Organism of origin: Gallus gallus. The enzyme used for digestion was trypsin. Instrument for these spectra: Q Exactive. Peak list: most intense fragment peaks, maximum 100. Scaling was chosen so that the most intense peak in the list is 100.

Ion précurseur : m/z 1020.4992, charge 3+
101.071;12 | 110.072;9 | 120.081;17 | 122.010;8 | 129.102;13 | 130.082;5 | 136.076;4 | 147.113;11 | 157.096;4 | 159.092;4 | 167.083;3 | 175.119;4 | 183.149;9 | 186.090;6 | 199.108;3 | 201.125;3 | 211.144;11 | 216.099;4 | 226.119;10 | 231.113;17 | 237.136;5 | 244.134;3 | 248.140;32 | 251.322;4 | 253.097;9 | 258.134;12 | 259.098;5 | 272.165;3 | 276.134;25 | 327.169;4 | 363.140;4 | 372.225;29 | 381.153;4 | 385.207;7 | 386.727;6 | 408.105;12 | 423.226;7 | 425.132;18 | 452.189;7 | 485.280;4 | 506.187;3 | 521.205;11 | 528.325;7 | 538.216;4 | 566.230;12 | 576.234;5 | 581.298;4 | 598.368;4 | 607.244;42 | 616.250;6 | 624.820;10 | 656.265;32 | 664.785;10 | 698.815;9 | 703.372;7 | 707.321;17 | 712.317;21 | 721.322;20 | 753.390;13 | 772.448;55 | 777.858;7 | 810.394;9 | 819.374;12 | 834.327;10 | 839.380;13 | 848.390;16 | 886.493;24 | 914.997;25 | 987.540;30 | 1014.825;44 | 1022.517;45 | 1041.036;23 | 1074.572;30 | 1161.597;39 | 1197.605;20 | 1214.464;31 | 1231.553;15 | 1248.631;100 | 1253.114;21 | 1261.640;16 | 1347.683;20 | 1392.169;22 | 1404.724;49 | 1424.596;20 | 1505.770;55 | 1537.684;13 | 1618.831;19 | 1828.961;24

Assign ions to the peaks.
101.071 a1; 110.072 H immonium; 120.081 F immonium; 129.102 y1-H2O; 147.113 y1; 157.096 internal GV; 183.149 internal PL-CO; 211.144 internal PL; 216.099 internal TN; 226.119 internal PQ; 248.140 a2; 276.134 b2; 372.225 y3; 381.153 internal QHD; 386.727 y6(2+); 408.105 b3-NH3; 425.132 b3; 452.189 internal AQHD; 528.325 y4; 538.216 b4; 581.298 y10(2+); 607.244 b10-H2O(2+); 616.250 b10(2+); 624.820 y11(2+); 656.265 b11-NH3(2+); 664.785 b11(2+); 712.317 b12-H2O(2+); 721.322 b12(2+); 753.390 y14(2+); 772.448 y6; 777.858 b13(2+); 819.374 b14-H2O(2+); 834.327 b7-NH3; 848.390 b15-NH3(2+); 886.493 y7; 914.997 y17(2+); 987.540 y8; 1014.825 precursor-NH3(3+); 1041.036 y19(2+); 1074.572 y9; 1161.597 y10; 1197.605 y22(2+); 1214.464 b10-NH3; 1248.631 y11; 1253.114 y23-NH3(2+); 1261.640 y23(2+); 1347.683 y12; 1404.724 y13; 1424.596 b12-NH3; 1505.770 y14; 1537.684 b13-NH3; 1618.831 y15

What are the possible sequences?
QFC(mmts)LQNAQHDPLLTGVSSSTNPFRPQK
How sure: 99%

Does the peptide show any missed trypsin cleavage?
It has none.

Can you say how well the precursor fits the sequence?
That is an error of +0.2 ppm, since the calculated m/z is 1020.4990.

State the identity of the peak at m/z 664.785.
The peak at m/z 664.785 is b11(2+): the first 11 residues (QFCLQNAQHDP), charge 2+.

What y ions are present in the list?
y1, y3, y4, y6, y7, y8, y9, y10, y11, y12, y13, y14, y15, y17, y19, y22 and y23.